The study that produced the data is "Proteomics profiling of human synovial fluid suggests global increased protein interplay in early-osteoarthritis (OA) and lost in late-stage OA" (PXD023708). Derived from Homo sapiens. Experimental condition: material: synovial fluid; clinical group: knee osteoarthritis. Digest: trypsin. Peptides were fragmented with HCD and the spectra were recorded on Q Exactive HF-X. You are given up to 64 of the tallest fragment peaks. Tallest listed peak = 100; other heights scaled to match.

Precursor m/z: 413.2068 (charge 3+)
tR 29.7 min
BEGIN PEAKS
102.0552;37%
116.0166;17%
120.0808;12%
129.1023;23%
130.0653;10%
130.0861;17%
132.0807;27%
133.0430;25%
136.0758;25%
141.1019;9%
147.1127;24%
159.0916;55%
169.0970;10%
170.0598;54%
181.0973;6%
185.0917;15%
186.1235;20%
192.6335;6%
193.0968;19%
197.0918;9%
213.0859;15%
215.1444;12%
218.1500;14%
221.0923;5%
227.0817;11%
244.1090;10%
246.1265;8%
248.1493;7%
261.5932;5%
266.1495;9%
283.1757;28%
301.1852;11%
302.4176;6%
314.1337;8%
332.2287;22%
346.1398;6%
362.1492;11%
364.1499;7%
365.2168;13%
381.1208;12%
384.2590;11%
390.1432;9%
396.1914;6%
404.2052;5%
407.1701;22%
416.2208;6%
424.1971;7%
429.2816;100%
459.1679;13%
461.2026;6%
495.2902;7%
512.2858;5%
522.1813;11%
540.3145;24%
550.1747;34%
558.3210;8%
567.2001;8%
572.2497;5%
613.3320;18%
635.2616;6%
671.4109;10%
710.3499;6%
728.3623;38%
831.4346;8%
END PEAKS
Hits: {"WGYC[+57.0215]LEPK[+57.0215]K": 0.90}
PTMs: carbamidomethylation on C4 and carbamidomethylation on K8; Molecular formula: C57H84N14O15S; Precursor error: +2.0 ppm; Cleavages seen: 7 of 8; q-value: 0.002; Protein: Coagulation factor XII (F12, P00748); Species: Homo sapiens; Neutral mass: 1236.599 Da; Stretches of unproven order: W1-G2
Ions assigned: 147.11 y1 +K, 332.23 y2 +K[+57.0215], 429.28 y3 +P, 215.14 y3++, 558.32 y4 +E, 671.41 y5 +L, 831.43 y6 +C[+57.0215], 416.22 y6++, 244.11 b2 +WG, 407.17 b3 +Y, 567.20 b4 +C[+57.0215], 129.10 y1-H2O, 130.09 y1-NH3, 540.31 y4-H2O, 381.12 internal-GYC[+57.0215], 102.06 Imm-E, 133.04 Imm-C(cam), 136.08 Imm-Y, 159.09 Imm-W